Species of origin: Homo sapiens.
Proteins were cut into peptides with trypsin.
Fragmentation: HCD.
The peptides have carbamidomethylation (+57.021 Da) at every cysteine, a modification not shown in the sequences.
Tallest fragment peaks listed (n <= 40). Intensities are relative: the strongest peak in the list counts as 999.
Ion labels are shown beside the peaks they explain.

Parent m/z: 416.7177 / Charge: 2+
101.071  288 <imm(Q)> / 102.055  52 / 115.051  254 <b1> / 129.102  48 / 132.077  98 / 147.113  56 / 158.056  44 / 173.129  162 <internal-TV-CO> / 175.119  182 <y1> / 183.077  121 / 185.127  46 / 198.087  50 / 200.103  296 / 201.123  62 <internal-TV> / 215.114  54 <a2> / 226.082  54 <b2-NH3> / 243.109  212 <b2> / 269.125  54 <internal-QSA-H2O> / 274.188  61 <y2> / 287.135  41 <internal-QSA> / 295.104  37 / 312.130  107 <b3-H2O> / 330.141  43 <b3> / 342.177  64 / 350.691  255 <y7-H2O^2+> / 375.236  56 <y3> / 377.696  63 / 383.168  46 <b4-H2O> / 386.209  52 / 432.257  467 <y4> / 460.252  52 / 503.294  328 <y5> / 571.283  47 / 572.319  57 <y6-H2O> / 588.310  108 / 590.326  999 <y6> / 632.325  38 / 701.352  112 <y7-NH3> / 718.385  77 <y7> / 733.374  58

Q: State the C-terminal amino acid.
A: Arginine, symbol R.

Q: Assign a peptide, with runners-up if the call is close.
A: [+43.0058]-AQSAGTVR
Confidence in the match: 99%

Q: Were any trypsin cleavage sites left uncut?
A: Zero.

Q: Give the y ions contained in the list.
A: y1, y2, y3, y4, y5, y6 and y7.

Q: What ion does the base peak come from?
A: It is y6 at m/z 590.326: the last 6 residues (SAGTVR), charge 1+.